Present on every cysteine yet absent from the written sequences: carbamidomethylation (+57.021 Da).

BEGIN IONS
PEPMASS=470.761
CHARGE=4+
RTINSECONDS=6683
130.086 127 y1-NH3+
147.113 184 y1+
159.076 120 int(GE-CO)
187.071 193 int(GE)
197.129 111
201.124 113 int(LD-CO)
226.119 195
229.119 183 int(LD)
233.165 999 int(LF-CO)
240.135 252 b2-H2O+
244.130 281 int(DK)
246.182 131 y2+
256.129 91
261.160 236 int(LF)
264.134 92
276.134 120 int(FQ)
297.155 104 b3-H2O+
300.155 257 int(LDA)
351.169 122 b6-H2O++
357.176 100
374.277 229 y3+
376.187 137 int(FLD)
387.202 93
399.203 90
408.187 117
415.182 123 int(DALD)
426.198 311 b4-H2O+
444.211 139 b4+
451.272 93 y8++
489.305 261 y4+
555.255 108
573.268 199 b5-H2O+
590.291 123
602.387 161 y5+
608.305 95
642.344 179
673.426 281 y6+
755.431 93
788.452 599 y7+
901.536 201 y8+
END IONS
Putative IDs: {"EKGEFQLFLDALDKVK": "99%"}
Modifications: none; Intensity explained: 81%; Neutral mass: 1879.015 Da; Order not fixed by the main ion series: E1-E4, F5-F8

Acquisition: The analysed material came from Felis catus. Proteins were digested with trypsin. Spectra from Q Exactive HF, fragmentation method HCD.